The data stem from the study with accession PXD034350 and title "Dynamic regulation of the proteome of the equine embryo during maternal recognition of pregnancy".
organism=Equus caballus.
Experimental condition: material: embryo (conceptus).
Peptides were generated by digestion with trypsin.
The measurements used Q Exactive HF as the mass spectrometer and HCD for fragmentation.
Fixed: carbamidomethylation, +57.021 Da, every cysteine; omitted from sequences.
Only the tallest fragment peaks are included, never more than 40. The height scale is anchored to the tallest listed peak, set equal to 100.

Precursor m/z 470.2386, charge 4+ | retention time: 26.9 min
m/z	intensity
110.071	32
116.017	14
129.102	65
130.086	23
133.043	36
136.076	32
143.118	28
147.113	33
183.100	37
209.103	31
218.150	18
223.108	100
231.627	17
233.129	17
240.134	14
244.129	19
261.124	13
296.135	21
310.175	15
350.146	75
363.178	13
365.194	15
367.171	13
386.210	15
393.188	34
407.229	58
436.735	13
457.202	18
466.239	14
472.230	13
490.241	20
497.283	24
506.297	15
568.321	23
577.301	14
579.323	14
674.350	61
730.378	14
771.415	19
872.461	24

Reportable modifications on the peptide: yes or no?
No, none.

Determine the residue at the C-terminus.
Lysine (K)

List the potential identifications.
* AHSPPCSGVLTHQVPYK, probability 0.99

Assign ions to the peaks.
110.071 → immonium H
129.102 → y1-H2O
130.086 → y1-NH3
133.043 → immonium C(cam)
136.076 → immonium Y
147.113 → y1
209.103 → b2
244.129 → int SGV
296.135 → b3
310.175 → y2
365.194 → a4
367.171 → int THQ
386.210 → y6^2
393.188 → b4
407.229 → y3
436.735 → y7^2
466.239 → int THQV
472.230 → b5-H2O
490.241 → b5
506.297 → y4
771.415 → y6
872.461 → y7

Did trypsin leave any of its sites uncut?
No site was missed.

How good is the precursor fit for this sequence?
Calculation gives m/z 470.2386, hence an error of -0.1 ppm.